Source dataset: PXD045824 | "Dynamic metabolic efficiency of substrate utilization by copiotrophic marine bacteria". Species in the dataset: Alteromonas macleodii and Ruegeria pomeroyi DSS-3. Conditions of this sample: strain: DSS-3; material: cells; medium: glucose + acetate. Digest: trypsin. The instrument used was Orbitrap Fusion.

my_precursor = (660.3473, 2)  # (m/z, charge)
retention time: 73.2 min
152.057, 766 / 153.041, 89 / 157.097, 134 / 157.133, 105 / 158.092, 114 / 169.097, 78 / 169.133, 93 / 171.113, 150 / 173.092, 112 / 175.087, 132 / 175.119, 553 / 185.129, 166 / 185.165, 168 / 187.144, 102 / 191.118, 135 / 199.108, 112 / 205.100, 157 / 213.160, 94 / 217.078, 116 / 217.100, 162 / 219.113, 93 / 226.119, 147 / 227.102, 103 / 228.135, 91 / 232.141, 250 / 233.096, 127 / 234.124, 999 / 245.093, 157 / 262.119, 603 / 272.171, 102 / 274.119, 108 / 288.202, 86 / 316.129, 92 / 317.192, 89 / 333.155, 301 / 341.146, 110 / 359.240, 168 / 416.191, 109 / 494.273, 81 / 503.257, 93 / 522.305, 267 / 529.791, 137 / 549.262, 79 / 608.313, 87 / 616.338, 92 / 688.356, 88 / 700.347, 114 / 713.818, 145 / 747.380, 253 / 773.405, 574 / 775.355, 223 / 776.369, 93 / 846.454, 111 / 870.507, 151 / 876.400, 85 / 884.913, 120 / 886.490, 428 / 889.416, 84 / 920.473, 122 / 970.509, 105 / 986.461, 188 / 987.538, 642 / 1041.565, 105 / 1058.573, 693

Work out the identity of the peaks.
175.119 (y1 +R), 288.202 (y2 +L), 359.240 (y3 +A), 522.305 (y4 +Y), 773.405 (y6 +NH), 886.490 (y7 +L), 987.538 (y8 +T), 494.273 (y8++), 1058.573 (y9 +A), 529.791 (y9++), 262.119 (b2 +NF), 333.155 (b3 +A), 158.092 (y1-NH3), 970.509 (y8-NH3), 245.093 (b2-NH3), 316.129 (b3-NH3), 416.191 (b4-H2O), 234.124 (a2), 157.133 (internal AL-CO), 173.092 (internal AT), 185.129 (internal AL), 191.118 (internal FA-CO), 219.113 (internal FA), 228.135 (internal LN)

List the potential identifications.
NFATLNHYALR
Confidence in the match: 0.99
Looks chimeric with: SEEEVMLADAAR/2 at m/z 660.81, with 317.192 (y3), 503.257 (y5), 616.338 (y6), 747.380 (y7), 846.454 (y8)